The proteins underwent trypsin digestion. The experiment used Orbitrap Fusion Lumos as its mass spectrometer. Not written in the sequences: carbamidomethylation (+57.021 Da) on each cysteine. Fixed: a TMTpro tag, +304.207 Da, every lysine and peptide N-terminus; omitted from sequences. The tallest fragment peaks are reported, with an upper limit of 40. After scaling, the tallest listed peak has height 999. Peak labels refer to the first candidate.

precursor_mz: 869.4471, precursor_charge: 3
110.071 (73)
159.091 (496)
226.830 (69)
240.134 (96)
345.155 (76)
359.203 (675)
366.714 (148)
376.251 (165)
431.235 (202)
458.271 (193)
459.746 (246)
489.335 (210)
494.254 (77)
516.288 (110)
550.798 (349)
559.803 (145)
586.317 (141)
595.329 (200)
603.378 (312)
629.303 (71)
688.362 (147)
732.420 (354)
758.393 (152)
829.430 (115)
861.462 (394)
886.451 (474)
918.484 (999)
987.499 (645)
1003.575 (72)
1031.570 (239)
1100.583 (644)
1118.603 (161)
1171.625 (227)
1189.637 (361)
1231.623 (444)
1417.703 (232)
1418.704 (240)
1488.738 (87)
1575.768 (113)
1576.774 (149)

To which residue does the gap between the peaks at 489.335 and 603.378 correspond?
Subtraction gives 114.043, which matches the residue mass of asparagine (N) (114.043).

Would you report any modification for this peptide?
No.

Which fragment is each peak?
359.203 [y3 +PSR], 458.271 [y4 +V], 595.329 [y5 +H], 758.393 [y6 +Y], 829.430 [y7 +A], 886.451 [y8 +G], 987.499 [y9 +T], 494.254 [y9^2], 1100.583 [y10 +L], 550.798 [y10^2], 1231.623 [y11 +M], 1417.703 [y12 +W], 1488.738 [y13 +A], 1575.768 [y14 +S], 376.251 [b1 +A], 489.335 [b2 +L], 603.378 [b3 +N], 732.420 [b4 +E], 861.462 [b5 +E], 918.484 [b6 +G], 1031.570 [b7 +I], 1118.603 [b8 +S], 1189.637 [b9 +A], 1171.625 [b9-18], 1003.575 [a7], 345.155 [SAW internal], 110.071 [immonium H], 159.091 [immonium W], 1418.704 [y12 isotope], 1576.774 [y14 isotope]

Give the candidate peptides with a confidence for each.
ALNEEGISAWMLTGAYHVPSR (confidence 99%)

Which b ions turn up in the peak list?
b1, b2, b3, b4, b5, b6, b7, b8 and b9.

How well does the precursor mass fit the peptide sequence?
Compared with the calculated m/z (869.4501), the error amounts to -3.4 ppm.